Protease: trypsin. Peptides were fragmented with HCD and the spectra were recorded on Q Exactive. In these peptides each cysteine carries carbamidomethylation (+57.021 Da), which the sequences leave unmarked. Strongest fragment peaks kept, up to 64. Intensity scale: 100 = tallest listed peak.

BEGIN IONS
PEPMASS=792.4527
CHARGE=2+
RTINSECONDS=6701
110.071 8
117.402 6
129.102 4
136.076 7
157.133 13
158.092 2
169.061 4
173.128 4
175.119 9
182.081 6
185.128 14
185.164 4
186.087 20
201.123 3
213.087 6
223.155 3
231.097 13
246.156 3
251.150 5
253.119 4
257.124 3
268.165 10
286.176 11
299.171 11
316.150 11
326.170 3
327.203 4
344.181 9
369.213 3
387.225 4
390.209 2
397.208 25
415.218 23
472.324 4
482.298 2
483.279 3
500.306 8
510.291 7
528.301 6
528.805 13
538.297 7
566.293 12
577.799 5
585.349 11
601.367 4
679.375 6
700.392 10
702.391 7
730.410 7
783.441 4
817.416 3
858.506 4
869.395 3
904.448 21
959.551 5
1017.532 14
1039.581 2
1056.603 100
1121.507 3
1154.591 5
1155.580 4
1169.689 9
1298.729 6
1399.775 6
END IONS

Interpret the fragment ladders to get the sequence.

The uncharged mass of the precursor at m/z 792.4527 (2+) is 1582.891 Da.

y ions: C-terminus first, starting mass water plus a proton (19.018):
y1 175.119: +156.101 = R
y2 246.156: +71.037 = A
y4 472.324: +226.168 = maybe L/I + L/I
y5 601.367: +129.043 = E
y6 730.410: +129.043 = E
y7 858.506: +128.096 = K
y8 959.551: +101.045 = T
y9 1056.603: +97.052 = P
y10 1169.689: +113.086 = L/I
y11 1298.729: +129.040 = E
y12 1399.775: +101.046 = T
Remainder from the last y ion to MH+: 184.12 = tentatively A + L/I, order unknown

Series: b; read from: N-terminus; start: a proton (1.007):
b2 185.128: +184.121 = tentatively A + L/I, order unknown
b3 286.176: +101.048 = T
b4 415.218: +129.042 = E
b5 528.301: +113.083 = L/I

Result: [184.121]TELPTKEE[226.168]AR, incomplete where a mass is shown. L stands for leucine or isoleucine, which have the same mass.

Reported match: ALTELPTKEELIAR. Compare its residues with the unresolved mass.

AL accounts for the 184.121 gap (calc. 184.121).
LI accounts for the 226.168 gap (calc. 226.168).
Its calculated mass is 1582.893 Da, and the precursor gives 1582.891.

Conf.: firm
Peak identities:
1056.603,y9
397.208,b4-H2O
415.218,b4
185.128,b2
528.805,y9++
231.097,int. TE
157.133,a2
286.176,b3
585.349,y10++
700.392,y12++
268.165,b3-H2O
175.119,y1
344.181,int. LTE
1169.689,y10
500.306,a5
730.410,y6
510.291,b5-H2O
1399.775,y12
213.087,int. TE-H2O
528.301,b5
1298.729,y11
959.551,y8
387.225,a4
858.506,y7
472.324,y4
783.441,prec-H2O++
601.367,y5
327.203,int. PTK
326.170,int. LTE-H2O
246.156,y2
1039.581,y9-NH3
158.092,y1-NH3